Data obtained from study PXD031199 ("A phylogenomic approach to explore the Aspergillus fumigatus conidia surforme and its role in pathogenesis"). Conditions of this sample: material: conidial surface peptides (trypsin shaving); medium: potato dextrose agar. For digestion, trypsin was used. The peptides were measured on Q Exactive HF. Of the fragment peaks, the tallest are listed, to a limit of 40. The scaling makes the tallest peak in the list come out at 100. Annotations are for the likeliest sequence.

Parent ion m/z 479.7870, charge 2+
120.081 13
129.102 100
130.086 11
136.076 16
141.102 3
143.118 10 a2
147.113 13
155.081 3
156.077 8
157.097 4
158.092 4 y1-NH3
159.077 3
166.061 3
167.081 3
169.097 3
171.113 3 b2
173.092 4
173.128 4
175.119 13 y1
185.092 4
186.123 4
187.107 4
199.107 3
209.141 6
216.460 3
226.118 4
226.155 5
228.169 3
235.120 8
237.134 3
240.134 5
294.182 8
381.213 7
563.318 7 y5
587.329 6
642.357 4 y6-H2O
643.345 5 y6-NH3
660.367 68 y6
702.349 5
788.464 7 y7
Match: AVKPSLSTR - 95%; alternatively LGKPSTSLR - 5%
Molecular formula: C41H75N13O13
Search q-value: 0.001
Measured neutral mass: 957.559 Da
Cleavage: one end was not made by the enzyme
Residues whose order the peaks leave open: A1-V2, S5-T8